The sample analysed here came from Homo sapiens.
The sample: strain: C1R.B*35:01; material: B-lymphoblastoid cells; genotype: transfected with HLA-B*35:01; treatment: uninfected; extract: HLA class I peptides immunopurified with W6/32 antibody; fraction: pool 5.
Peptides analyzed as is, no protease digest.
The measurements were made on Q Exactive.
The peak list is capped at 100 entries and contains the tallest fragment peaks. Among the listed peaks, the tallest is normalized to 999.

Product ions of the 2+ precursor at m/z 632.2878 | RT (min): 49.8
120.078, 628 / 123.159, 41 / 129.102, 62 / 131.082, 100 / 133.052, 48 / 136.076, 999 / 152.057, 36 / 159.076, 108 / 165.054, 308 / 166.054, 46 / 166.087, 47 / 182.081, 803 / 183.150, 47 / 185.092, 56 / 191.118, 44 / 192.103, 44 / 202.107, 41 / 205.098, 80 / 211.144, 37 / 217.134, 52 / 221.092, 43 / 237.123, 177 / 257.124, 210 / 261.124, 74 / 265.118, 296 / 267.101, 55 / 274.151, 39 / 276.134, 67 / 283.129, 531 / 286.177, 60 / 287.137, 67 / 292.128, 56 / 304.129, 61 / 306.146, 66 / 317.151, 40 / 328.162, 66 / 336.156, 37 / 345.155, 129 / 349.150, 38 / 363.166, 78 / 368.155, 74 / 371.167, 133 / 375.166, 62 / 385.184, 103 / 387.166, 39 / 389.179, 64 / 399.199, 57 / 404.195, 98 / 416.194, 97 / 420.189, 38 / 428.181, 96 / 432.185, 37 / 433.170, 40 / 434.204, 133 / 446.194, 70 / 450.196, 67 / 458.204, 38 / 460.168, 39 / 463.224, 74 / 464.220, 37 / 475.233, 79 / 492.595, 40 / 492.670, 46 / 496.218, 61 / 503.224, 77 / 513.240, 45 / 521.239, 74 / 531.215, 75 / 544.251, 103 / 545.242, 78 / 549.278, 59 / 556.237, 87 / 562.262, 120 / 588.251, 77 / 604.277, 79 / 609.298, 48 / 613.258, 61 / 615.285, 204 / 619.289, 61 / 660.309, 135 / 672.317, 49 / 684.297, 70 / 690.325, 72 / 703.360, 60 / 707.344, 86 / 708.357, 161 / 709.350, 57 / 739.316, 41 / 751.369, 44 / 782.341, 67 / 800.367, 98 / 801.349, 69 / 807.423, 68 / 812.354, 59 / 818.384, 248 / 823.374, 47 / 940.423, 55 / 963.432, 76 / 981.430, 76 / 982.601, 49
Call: SAFGAQAGQYTY 99%
Mods: none; Elemental formula: C57H78N14O19; Calculated monoisotopic mass: 1262.5568 Da; Matched intensity: 62%; Backbone bonds with an ion: 9 of 11; Protein's organism: Homo sapiens; Precursor neutral mass: 1262.561 Da; Order not shown by the fragments: S1-A2, A7-G8
Fragment annotation: 120.078: immonium F, 131.082: a2, 136.076: immonium Y, 159.076: b2, 182.081: y1, 205.098: internal FG, 257.124: internal GAQ, 265.118: y2-H2O, 276.134: internal AFG, 283.129: y2, 292.128: internal QY, 306.146: b3, 328.162: internal GAQA, 345.155: b4-H2O, 349.150: internal GQY, 363.166: b4, 385.184: internal QAGQ, 404.195: internal FGAQ, 416.194: b5-H2O, 420.189: internal AGQY, 428.181: y3-H2O, 434.204: b5, 446.194: y3, 450.196: internal GQYT, 544.251: b6-H2O, 545.242: b6-NH3, 556.237: y4-H2O, 562.262: b6, 613.258: y5-H2O, 615.285: b7-H2O, 672.317: b8-H2O, 684.297: y6-H2O, 690.325: b8, 800.367: b9-H2O, 801.349: b9-NH3, 812.354: y7-H2O, 818.384: b9, 940.423: y9-H2O, 963.432: b10-H2O, 981.430: b10